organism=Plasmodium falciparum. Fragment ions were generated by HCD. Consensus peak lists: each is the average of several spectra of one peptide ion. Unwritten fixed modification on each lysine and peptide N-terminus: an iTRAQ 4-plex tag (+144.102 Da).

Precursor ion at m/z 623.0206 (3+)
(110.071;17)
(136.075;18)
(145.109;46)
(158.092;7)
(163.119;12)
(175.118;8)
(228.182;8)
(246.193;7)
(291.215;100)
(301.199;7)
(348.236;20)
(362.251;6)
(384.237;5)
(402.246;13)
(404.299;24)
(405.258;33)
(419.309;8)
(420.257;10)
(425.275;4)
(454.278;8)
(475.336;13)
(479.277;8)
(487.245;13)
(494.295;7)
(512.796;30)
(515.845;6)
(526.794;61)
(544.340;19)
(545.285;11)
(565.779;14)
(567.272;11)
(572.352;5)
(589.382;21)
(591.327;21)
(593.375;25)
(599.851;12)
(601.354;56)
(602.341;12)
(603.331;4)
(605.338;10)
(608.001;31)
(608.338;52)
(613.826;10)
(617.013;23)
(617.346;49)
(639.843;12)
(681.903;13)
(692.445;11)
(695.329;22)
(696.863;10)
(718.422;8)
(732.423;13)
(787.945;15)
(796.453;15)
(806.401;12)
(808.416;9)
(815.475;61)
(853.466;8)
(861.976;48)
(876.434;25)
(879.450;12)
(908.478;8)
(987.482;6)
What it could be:
1. MQTFQKPENALK, confident, 99%
Calculated mass: 1866.0399 Da
Residues the ladder does not order: F4-Q5
Matched peaks:
y1 291.215
b6^2 526.794
y6 815.475
p-17^3 617.346
tag ion 145.109
y2 404.299
p-18^3 617.013
y4 589.382
y7^2 544.340
y11-17^2 787.945
y11^2 796.453
y9^2 681.903
b3-18 487.245
y10^2 732.423
y3 475.336
b8^2 639.843
y8-17^2 599.851
b9^2 696.863
y5 718.422
y4-17 572.352